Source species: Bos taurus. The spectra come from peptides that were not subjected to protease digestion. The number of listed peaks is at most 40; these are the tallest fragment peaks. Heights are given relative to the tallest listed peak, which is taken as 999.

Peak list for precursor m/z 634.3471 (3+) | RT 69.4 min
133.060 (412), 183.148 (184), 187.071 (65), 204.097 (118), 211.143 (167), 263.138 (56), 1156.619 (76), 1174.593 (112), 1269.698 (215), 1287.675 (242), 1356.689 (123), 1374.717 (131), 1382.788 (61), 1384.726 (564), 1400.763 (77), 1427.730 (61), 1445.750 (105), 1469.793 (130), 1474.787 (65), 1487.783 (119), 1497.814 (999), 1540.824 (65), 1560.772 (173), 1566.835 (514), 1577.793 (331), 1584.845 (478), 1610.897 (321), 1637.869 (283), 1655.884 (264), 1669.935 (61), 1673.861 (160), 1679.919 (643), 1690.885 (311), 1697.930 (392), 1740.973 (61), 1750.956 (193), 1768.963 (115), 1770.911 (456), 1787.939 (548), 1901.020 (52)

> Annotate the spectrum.
y1 133.06 | a2 183.15 | y2-NH3 187.07 | y2 204.10 | b2 211.14 | b11 1269.70 | y12-NH3 1356.69 | b12 1382.79 | b13 1497.81 | y14-NH3 1560.77 | y14 1577.79 | b14 1610.90 | a15 1669.94 | y15-NH3 1673.86 | b15-H2O 1679.92 | y15 1690.89 | b15 1697.93 | a16 1740.97 | b16-H2O 1750.96 | b16 1768.96 | y16-NH3 1770.91 | y16 1787.94 | p 1901.02

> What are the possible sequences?
LPLGFYTALRHLDLSAN (confidence 99%)

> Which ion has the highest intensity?
For m/z 1497.814, the assignment is b13: the first 13 residues (LPLGFYTALRHLD), charge 1+.

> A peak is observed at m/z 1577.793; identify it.
The peak at m/z 1577.793 is the ion y14, which here means the last 14 residues (GFYTALRHLDLSAN), charge 1+.

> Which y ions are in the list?
y1, y2, y14, y15 and y16.

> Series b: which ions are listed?
b2, b11, b12, b13, b14, b15 and b16.